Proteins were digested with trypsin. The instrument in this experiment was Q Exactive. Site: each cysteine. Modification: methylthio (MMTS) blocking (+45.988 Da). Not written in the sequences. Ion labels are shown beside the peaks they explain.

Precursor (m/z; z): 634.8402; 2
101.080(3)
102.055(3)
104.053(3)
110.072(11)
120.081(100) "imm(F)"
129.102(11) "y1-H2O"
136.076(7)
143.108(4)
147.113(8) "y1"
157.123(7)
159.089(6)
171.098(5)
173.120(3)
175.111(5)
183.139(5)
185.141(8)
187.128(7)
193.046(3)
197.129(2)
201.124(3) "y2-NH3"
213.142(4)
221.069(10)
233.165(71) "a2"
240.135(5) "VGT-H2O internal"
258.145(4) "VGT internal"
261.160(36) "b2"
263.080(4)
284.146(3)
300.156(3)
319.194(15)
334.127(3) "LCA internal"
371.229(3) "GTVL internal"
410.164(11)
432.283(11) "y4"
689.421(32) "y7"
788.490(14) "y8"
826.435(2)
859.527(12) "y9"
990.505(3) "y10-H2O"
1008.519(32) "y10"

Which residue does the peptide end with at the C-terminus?
Lysine, symbol K.

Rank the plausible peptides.
* FLCAVGTVLTAK 99%

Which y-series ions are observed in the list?
y1, y4, y7, y8, y9 and y10.

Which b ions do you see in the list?
b2.